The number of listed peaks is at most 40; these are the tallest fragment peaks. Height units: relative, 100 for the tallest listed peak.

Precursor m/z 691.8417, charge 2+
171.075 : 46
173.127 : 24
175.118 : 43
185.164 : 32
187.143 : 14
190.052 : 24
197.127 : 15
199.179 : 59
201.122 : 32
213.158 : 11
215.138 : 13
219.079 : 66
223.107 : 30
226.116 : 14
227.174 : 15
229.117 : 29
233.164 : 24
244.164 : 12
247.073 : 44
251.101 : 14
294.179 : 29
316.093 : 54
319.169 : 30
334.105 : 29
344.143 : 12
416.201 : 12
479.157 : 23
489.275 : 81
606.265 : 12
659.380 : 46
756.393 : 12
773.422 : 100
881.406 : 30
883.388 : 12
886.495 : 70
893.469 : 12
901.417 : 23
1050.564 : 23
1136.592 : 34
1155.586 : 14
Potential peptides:
1) DMSYLNGIGISGR, 0.99
Mods: none
Theoretical neutral mass: 1381.6660 Da
Precursor error: +2.1 ppm
Intensity explained: 54%
Stretches of unproven order: D1-M2, Y4-L5, G7-I8, G9-I10, S11-G12
Peak assignments: 175.12 y1, 319.17 y3, 489.28 y5, 659.38 y7, 773.42 y8, 1136.59 y11, 247.07 b2, 334.11 b3, 756.39 y8-NH3, 316.09 b3-H2O, 479.16 b4-H2O, 219.08 a2, 173.13 int IS-CO, 201.12 int IS, 223.11 int SY-CO, 251.10 int SY

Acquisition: Protein cleavage by trypsin. Fragmentation was carried out by HCD, with Q Exactive as the instrument.